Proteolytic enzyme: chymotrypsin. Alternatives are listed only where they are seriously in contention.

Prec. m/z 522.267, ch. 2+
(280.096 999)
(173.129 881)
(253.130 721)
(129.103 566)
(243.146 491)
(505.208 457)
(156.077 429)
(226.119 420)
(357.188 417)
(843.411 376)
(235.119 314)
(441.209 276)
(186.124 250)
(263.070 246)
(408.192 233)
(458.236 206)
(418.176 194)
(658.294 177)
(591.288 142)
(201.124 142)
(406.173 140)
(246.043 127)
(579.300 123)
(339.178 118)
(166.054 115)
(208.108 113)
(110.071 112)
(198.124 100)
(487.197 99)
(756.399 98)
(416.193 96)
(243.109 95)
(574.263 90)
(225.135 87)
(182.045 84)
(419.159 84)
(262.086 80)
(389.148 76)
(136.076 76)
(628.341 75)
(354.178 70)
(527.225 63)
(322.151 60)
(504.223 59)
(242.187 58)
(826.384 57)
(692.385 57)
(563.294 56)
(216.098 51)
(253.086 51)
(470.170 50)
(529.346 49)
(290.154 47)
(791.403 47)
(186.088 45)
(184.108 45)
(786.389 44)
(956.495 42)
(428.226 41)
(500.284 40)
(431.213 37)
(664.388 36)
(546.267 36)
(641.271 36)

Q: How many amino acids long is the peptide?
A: 9 residues.

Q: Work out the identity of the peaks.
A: 156.077 = y1, 253.130 = y2, 416.193 = y3, 658.294 = y5, 786.389 = y6, 843.411 = y7, 956.495 = y8, 201.124 = b2, 500.284 = b5, 628.341 = b6, 791.403 = b7, 235.119 = y2-H2O, 527.225 = y4-NH3, 641.271 = y5-NH3, 826.384 = y7-NH3, 173.129 = a2, 406.173 = NQY internal, 428.226 = GKNQ internal, 110.071 = imm H, 136.076 = imm Y

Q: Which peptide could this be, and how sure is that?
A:
#1 SLGKNQYPH | 0.99

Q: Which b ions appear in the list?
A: b2, b5, b6 and b7.

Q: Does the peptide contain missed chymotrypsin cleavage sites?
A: The count is 1, after L2.